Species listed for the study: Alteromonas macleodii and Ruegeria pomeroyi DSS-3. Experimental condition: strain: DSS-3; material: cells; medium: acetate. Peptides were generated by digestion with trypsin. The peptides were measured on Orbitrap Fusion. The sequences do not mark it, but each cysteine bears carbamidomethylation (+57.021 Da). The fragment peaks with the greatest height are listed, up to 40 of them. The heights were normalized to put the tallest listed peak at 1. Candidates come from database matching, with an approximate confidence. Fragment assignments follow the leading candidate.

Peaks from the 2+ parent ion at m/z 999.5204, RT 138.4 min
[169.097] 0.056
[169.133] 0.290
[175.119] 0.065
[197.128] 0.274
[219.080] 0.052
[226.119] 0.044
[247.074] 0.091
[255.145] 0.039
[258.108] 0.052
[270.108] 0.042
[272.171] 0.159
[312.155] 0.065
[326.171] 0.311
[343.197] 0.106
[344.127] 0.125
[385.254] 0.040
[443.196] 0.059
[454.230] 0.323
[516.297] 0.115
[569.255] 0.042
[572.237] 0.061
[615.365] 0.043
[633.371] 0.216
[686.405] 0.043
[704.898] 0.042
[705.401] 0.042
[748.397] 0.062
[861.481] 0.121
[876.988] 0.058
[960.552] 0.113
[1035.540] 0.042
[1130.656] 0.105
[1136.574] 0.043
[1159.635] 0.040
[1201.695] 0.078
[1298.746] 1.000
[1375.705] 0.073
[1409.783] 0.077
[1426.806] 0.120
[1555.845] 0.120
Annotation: {"y1": 175.119, "y2": 272.171, "y3": 385.254, "y5": 633.371, "y6": 748.397, "y7": 861.481, "y8": 960.552, "y10": 1130.656, "y11": 1201.695, "y12": 1298.746, "y13": 1426.806, "y14": 1555.845, "b2": 247.074, "b3": 344.127, "b4": 443.196, "b5": 572.237, "y2-NH3": 255.145, "y5-H2O": 615.365, "y13-NH3": 1409.783, "y13-H2O++": 704.898, "a2": 219.080, "internal-PA": 169.097, "internal-PV-CO": 169.133, "internal-PV": 197.128, "internal-QP": 226.119, "internal-EQ": 258.108, "internal-PVE": 326.171, "internal-PVEQ": 454.230, "y13-H2O++ 13C": 705.401}
Interpretation: DMPVEQPAGLVLDTFLPR
Est. probability: 99%
Precursor error: -1.5 ppm | Intensity explained: 86% | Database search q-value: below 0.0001 | Organism: Ruegeria pomeroyi